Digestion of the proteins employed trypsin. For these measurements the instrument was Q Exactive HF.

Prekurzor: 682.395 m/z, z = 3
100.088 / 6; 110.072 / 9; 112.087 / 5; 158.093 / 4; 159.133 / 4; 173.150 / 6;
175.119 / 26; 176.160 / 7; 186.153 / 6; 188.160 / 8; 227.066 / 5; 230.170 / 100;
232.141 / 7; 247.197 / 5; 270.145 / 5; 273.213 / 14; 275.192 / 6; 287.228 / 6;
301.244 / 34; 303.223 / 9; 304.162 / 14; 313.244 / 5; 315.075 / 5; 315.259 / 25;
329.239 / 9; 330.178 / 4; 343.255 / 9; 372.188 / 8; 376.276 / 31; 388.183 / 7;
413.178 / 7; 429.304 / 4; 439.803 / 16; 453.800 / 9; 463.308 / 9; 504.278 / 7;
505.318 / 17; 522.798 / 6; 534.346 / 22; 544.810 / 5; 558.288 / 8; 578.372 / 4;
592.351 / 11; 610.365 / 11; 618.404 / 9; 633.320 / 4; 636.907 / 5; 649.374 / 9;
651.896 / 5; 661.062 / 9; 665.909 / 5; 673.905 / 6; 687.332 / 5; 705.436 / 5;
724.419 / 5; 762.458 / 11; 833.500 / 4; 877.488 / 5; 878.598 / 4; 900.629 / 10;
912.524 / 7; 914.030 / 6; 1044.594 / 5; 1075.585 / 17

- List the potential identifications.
  [TMT6plex]-VM[Oxidation]K[TMT6plex]HPTDLDASK[TMT6plex]
Conf.: 0.99
Next best: none in contention

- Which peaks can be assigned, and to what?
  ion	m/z
y(1)	376.276
y(2)	463.308
y(3)	534.346
y(4)	649.374
y(5)	762.458
y(6)	877.488
y(8)	1075.585
b(1)	329.239
a(1)	301.244
precursor-CH4SO+++	661.062
imm. H	110.072
tag ion	230.170

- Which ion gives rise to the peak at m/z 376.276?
  What appears at m/z 376.276 is y(1), namely the last residue (K), charge 1+.

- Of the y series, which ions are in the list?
  y1, y2, y3, y4, y5, y6 and y8.

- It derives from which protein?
  Creatine kinase S-type, mitochondrial (Ckmt2, Q6P8J7), residues 138 to 149.

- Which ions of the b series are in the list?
  b1.